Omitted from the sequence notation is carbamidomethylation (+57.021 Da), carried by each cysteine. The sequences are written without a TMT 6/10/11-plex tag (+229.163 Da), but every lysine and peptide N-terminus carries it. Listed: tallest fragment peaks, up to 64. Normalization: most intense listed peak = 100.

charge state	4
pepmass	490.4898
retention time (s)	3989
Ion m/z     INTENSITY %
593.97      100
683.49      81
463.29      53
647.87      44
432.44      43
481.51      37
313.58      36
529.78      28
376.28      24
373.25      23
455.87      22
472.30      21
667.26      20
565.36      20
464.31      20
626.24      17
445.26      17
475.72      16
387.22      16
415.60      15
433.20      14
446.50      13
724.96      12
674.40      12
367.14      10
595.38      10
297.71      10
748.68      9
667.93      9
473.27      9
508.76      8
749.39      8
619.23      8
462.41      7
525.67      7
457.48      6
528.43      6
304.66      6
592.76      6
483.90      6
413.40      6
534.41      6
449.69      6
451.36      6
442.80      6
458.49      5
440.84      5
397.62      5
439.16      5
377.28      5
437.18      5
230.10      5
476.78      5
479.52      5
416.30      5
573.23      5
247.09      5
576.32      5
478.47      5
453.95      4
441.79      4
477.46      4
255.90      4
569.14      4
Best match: none found
Measured neutral mass: 1957.930 Da

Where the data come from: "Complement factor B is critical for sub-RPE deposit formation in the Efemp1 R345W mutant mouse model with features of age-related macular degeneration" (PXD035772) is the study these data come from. The sample was taken from Mus musculus. The digesting enzyme was trypsin. Fragmentation by CID; spectra measured on Orbitrap Fusion Lumos. Expect fragment mass errors of up to 0.5 m/z.